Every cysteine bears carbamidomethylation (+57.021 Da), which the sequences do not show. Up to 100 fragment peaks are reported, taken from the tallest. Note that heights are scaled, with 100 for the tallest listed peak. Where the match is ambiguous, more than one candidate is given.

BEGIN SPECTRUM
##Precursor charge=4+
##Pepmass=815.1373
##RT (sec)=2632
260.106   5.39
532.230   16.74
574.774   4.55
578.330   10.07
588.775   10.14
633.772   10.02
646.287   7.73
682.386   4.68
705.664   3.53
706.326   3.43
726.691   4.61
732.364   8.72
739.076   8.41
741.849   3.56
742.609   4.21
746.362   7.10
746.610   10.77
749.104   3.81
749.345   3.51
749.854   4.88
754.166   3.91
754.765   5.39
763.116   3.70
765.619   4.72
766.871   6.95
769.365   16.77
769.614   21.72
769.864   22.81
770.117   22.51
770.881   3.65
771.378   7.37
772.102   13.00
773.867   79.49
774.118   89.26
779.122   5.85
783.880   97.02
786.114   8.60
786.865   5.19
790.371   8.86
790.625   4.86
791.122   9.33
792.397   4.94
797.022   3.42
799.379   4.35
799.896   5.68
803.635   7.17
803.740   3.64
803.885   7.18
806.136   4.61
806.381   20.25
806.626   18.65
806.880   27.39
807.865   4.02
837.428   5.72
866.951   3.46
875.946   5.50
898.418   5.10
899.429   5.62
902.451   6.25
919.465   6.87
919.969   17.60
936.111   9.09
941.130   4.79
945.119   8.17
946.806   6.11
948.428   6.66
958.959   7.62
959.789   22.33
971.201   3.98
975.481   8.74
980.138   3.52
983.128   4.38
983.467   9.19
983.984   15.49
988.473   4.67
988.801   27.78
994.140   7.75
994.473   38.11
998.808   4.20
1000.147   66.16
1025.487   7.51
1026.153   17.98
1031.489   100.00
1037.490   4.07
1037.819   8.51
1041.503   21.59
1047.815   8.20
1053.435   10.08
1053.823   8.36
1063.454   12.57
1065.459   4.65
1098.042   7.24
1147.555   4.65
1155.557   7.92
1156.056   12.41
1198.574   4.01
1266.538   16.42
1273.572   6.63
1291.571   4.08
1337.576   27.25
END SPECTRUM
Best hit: VCCTKEGLDLDESEEEKKRKEELASQF
Confidence in the match: almost certain, 99%
Could also be: none close
Modified residues: only the fixed ones
Molecular formula: C135H221N37O52S2
Monoisotopic mass: 3256.5228 Da
Mass error: -0.8 ppm
Share of listed intensity explained: 32%
Bond coverage: 15 of 26
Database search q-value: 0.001
Protein's organism: Chlamydomonas reinhardtii
Neutral mass: 3256.520 Da
Order not shown by the fragments: T4-L8, K17-E22
Interpreted peaks: b2 = 260.11, b9++ = 532.23, b10++ = 588.78, b11++ = 646.29, y11++ = 682.39, y18+++ = 732.36, y26++++ = 790.37, y26++++ M+1 = 790.63, y14-H2O++ = 866.95, y14++ = 875.95, b22+++ = 898.42, y15++ = 919.47, b23+++ = 936.11, y24+++ = 946.81, b8 = 948.43, b24+++ = 959.79, y16-NH3++ = 975.48, y16++ = 983.98, b25+++ = 988.80, y25+++ = 1000.15, b26+++ = 1031.49, y17++ = 1041.50, b9 = 1063.45, y18++ = 1098.04, y19++ = 1155.56, y19++ M+1 = 1156.06, b11 = 1291.57

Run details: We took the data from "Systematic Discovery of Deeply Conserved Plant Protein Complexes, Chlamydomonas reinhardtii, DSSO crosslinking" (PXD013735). Organism(s): Chlamydomonas reinhardtii. Recorded for this sample: run type: fraction series; strain: UTEX 90; material: whole-cell native extract; treatment: DSSO crosslinking (0.5 mM, 1 hour); extract: size exclusion chromatography fraction of native extract; fraction: SEC fraction 19. The protease used was chymotrypsin. The spectra come from Orbitrap Fusion Lumos, and fragmentation was by CID.